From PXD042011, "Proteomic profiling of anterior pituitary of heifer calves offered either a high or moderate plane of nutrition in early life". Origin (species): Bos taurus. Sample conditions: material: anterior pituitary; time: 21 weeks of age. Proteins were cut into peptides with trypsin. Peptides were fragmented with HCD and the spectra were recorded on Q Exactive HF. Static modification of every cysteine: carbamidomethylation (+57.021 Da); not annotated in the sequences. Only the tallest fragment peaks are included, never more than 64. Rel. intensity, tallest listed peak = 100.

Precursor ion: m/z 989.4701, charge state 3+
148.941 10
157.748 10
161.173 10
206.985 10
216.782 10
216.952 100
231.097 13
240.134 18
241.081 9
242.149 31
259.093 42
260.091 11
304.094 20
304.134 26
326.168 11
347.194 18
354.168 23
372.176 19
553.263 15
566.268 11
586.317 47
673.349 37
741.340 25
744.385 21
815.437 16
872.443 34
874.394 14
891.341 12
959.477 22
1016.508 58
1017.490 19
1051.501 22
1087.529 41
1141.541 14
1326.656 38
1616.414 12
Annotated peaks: 347.194 -> y3+; 586.317 -> y6+; 673.349 -> y7+; 744.385 -> y8+; 872.443 -> y10+; 959.477 -> y11+; 1016.508 -> y12+; 1087.529 -> y13+; 1326.656 -> y16+; 1141.541 -> y26++; 259.093 -> b2+; 372.176 -> b3+; 241.081 -> b2-H2O+; 354.168 -> b3-H2O+; 553.263 -> b5-H2O+; 231.097 -> a2+; 240.134 -> int(APA); 242.149 -> int(LQ)
Suggested sequence: EELQANGSAPAADKEEPAAAGSGAASPAAAEK
Conf.: 0.90
Other contenders: none
Calculated mass: 2965.3901 Da
Precursor error: -0.5 ppm
Species: Bos taurus
Order not shown by the fragments: Q4-N6, G7-E16, P17-A19, G23-A24, P27-A29, A30-K32